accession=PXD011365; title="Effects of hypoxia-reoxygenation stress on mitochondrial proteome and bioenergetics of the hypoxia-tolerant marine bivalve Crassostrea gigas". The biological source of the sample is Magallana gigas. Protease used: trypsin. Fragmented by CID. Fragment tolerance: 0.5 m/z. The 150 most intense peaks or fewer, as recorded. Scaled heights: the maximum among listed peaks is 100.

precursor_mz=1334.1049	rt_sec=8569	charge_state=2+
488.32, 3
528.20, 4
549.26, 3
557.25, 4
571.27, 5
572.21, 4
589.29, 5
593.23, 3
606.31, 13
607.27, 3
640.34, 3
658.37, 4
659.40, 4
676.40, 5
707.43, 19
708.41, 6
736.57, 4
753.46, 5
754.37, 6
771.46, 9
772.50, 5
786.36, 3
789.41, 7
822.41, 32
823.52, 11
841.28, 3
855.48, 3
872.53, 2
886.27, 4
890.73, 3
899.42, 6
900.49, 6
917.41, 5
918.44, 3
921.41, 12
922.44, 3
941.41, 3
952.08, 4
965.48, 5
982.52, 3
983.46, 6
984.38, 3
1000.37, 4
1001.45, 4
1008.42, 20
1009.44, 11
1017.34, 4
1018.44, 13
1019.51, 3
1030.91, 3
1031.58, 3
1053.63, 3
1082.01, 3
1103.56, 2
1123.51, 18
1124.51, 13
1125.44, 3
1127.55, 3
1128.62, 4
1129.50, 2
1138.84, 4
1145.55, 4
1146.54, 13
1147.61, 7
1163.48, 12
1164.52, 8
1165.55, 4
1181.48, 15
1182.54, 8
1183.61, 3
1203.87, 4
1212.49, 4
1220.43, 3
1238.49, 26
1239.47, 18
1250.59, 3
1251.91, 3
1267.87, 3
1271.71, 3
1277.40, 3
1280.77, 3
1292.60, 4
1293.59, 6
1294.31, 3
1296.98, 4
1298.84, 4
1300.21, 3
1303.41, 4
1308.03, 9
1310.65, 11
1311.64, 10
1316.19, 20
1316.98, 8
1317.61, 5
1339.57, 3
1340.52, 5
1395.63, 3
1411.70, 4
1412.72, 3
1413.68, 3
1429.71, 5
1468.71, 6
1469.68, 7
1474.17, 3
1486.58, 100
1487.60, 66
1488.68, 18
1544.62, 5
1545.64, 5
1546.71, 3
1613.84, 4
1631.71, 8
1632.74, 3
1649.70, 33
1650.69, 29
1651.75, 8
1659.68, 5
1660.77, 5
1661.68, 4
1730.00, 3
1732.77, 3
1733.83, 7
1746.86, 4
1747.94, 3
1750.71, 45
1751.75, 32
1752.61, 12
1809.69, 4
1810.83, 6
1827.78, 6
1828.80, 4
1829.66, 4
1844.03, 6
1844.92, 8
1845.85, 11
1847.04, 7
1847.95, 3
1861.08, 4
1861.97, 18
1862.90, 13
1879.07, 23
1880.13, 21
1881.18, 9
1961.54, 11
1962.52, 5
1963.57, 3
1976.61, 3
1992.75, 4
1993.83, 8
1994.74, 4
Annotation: 549.26: y5 | 606.31: y6 | 707.43: y7 | 822.41: y8 | 921.41: y9 | 1008.42: y10 | 1123.51: y11 | 1238.49: y12 | 1339.57: y13 | 1486.58: y14 | 1649.70: y15 | 1750.71: y16 | 488.32: b4 | 676.40: b6 | 789.41: b7 | 917.41: b8 | 1018.44: b9 | 1181.48: b10 | 1429.71: b12 | 1544.62: b13 | 1659.68: b14 | 1746.86: b15 | 1845.85: b16 | 1468.71: y14-18 | 1732.77: y16-18 | 571.27: b5-18 | 771.46: b7-18 | 899.42: b8-18 | 1000.37: b9-18 | 1163.48: b10-18 | 1310.65: b11-18 | 1411.70: b12-18 | 1827.78: b16-18 | 1631.71: y15-18 or a14 | 607.27: y6+i | 708.41: y7+i | 772.50: b7-18+i | 823.52: y8+i | 918.44: b8+i | 922.44: y9+i | 1009.44: y10+i | 1019.51: b9+i | 1124.51: y11+i | 1182.54: b10+i | 1239.47: y12+i | 1412.72: b12-18+i | 1487.60: y14+i | 1545.64: b13+i | 1650.69: y15+i | 1660.77: b14+i | 1747.94: b15+i | 1751.75: y16+i | 1847.04: b16+i
Peptide candidates:
#1 NEMLTSLQTYFTDDSVDTGSEVSK (confidence 99%)
Mods: none; Molecular formula: C112H175N27O46S; Calculated monoisotopic mass: 2666.1905 Da; Precursor mass error: +1.8 ppm; Matched intensity: 58%; Cleavages seen: 15 of 23; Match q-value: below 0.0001; Organism: Magallana gigas; Observed mass: 2666.195 Da; Stretches of unproven order: N1-L4, T5-S6, S20-K24